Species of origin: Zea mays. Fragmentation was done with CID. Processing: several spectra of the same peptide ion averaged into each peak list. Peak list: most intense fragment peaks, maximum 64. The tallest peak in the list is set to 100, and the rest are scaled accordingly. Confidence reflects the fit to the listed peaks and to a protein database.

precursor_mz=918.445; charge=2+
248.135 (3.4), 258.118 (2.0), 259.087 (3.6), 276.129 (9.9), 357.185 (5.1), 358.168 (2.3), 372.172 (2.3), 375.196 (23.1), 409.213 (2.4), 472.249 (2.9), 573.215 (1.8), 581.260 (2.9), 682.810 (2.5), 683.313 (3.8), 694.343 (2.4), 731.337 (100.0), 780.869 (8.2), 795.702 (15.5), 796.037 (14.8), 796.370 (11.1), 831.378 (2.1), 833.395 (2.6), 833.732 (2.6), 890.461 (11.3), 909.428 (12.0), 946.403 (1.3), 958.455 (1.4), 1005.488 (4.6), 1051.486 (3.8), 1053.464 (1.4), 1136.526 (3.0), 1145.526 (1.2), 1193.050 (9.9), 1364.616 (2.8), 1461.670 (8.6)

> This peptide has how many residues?
Length: 16 residues.

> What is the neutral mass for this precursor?
Mass (neutral) 1834.875 Da, computed as (m/z − 1.00728) × 2.

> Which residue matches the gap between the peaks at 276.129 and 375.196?
The gap is 99.067, which matches valine (V), residue mass 99.068.

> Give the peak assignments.
731.337 = y(13)++, 375.196 = b(3), 909.428 = parent-H2O++, 890.461 = y(8), 276.129 = b(2), 1461.670 = y(13), 780.869 = y(14)++, 357.185 = b(3)-H2O, 1005.488 = y(9), 683.313 = b(6)-NH3, 248.135 = a(2), 1136.526 = y(10), 472.249 = b(4), 581.260 = y(5), 1364.616 = y(12), 682.810 = y(12)++, 694.343 = y(6), 409.213 = y(3), 358.168 = b(3)-NH3, 831.378 = b(7), 258.118 = b(2)-H2O, 946.403 = b(8)

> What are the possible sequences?
1. QFVPPMMDPVLGDYAR, high, 99%

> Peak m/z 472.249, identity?
m/z 472.249, ion b(4), the first 4 residues (QFVP), charge 1+.

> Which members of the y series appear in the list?
y3, y5, y6, y8, y9, y10, y12, y13 and y14.

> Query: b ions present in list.
b2, b3, b4, b7 and b8.